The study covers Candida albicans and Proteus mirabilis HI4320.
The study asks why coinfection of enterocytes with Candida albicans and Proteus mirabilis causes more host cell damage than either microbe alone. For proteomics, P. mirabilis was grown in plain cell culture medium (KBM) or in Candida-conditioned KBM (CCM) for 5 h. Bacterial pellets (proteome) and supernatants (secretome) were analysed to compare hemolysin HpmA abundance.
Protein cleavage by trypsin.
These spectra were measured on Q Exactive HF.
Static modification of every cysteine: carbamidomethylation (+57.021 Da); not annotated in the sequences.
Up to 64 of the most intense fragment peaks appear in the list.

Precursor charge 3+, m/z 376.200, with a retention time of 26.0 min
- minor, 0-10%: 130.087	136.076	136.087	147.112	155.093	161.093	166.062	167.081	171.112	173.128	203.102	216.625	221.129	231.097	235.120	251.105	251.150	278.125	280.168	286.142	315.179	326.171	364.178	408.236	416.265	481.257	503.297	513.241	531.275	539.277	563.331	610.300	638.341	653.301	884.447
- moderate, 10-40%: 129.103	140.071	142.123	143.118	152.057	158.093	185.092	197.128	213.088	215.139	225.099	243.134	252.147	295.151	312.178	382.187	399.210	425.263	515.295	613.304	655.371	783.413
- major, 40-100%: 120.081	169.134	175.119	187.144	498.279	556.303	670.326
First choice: IETIGDVSHR (confident, 99%)
Mods: none | Share of listed intensity explained: 38% | Protein match: Signal peptidase I (lepB, B4F048) | Residues: 229-238 | Species: Proteus mirabilis | Measured neutral mass: 1125.578 Da
Fragment ions:
- y1+, 175.119
- y6+, 670.326
- y4+, 498.279
- y3+, 399.210
- a2+, 215.139
- y2-NH3+, 295.151
- y2+, 312.178
- y1-NH3+, 158.093
- y5+, 613.304
- b2+, 243.134
- y3-NH3+, 382.187
- y7+, 783.413
- y4-NH3+, 481.257
- y6-NH3+, 653.301
- int IGD, 286.142
- b3-H2O+, 326.171